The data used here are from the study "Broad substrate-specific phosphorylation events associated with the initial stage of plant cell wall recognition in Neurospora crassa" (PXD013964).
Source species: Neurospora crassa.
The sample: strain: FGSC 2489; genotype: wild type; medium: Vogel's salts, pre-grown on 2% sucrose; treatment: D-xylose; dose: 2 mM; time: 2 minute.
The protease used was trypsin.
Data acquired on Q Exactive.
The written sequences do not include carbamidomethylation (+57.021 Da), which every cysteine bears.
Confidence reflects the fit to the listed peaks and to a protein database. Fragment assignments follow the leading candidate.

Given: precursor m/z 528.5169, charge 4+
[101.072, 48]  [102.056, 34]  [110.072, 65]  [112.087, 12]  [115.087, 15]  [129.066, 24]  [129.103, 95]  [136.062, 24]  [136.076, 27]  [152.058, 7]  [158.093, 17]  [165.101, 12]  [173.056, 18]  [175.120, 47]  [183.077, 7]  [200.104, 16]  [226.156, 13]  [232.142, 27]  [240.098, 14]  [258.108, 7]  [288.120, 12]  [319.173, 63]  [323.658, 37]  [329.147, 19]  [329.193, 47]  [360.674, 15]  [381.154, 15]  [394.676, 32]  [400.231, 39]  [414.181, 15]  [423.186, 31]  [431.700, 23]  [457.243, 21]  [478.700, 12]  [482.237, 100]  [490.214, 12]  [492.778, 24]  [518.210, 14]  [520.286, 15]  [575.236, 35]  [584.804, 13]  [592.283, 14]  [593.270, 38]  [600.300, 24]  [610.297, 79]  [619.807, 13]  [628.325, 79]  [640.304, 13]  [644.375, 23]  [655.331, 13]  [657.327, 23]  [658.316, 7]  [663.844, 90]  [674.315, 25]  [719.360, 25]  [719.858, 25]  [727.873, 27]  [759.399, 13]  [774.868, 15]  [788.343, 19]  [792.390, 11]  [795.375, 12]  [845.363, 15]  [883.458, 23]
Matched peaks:
y1 +R 175.120
y2 +G 232.142
y3 +P 329.193
y3++ 165.101
y4 +A 400.231
y6 +EE 658.316
y8 +PK 883.458
y9++ +R 520.286
y10++ +E 584.804
y11++ +S 628.325
y12++ +A 663.844
y13++ +Q 727.873
y14++ +E 792.390
b4 457.243
b6 +AE 657.327
y1-NH3 158.093
y11-NH3++ 619.807
y12-NH3++ 655.331
y13-NH3++ 719.360
b6-NH3 640.304
internal ASE 288.120
internal AQE 329.147
imm Q 101.072
imm E 102.056
imm R-NH3 112.087
y13-NH3++ 13C 719.858
Sequence: KAQEAEQASERPKEEAPGR
Chance of being right: 99%
Also possible: none
Formula: C86H143N29O33
Precursor error: -0.9 ppm
Backbone bonds with an ion: 13 of 18
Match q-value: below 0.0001
Protein: Signal recognition particle subunit SRP68 (NCU10927, A7UWE1)